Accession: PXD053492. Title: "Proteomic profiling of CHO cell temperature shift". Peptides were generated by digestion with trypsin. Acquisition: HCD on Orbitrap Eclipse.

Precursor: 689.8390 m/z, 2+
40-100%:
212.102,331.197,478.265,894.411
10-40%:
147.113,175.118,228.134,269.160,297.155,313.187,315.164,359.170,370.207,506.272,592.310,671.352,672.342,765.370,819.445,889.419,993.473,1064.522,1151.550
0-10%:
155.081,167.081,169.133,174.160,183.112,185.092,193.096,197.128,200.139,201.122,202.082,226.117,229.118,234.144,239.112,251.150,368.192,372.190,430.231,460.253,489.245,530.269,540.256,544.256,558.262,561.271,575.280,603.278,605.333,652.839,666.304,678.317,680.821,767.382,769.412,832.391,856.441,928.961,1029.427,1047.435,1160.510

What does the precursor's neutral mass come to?
1377.663 Da, calculated as (m/z − 1.00728) × 2.

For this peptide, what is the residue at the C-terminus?
Arginine, i.e. R.

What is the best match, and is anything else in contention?
LNSAVEC[+57.0215]VPYAR
Certainty: 99%
Alternative assignments: none

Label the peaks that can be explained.
175.118 -> y1, 200.139 -> a2, 228.134 -> b2, 297.155 -> b3-H2O, 315.164 -> b3, 368.192 -> b4-H2O, 489.245 -> y4-NH3, 506.272 -> y4, 605.333 -> y5, 765.370 -> y6, 894.411 -> y7, 993.473 -> y8, 1064.522 -> y9, 1151.550 -> y10

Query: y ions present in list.
y1, y4, y5, y6, y7, y8, y9 and y10.

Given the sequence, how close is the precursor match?
m/z (calc) = 689.8428; error = -5.5 ppm.

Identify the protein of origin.
Adenylyltransferase and sulfurtransferase MOCS3 (MOCS3, A0A8C2LH35), residues 149 to 160 (other genes whose proteins hold it: 1).